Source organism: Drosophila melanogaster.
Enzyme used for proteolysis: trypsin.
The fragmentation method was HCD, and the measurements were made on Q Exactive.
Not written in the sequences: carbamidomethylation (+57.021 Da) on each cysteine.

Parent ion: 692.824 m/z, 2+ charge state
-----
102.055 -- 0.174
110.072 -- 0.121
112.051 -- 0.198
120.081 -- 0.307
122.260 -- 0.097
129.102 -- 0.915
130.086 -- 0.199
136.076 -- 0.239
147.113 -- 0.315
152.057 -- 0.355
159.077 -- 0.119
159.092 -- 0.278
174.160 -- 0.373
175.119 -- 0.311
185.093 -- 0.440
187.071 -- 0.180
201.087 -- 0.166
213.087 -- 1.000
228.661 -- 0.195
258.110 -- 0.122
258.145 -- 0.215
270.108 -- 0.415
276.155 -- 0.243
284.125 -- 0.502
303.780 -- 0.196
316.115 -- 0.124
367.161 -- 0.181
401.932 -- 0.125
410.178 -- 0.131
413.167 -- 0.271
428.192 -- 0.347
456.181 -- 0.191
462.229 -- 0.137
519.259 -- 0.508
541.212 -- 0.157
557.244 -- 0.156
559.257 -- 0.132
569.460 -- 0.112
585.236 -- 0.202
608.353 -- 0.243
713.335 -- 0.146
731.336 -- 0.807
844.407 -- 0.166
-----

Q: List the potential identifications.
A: PDAEQLPDGWEK
P(correct): 99%

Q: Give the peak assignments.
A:
b2: 213.087
y1-H2O: 129.102
y6: 731.336
y4: 519.259
b3: 284.125
a2: 185.093
int PDG: 270.108
y1: 147.113
immonium W: 159.092
b4: 413.167
y2: 276.155
y2-H2O: 258.145
y1-NH3: 130.086
int DA: 187.071
immonium E: 102.055
int AE: 201.087
y6-H2O: 713.335
y3: 462.229
int DAE: 316.115
int EQ: 258.110
int DA-CO: 159.077

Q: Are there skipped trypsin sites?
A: Missed sites: 0.

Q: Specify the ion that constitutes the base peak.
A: m/z 213.087, ion b2, the first 2 residues (PD), charge 1+.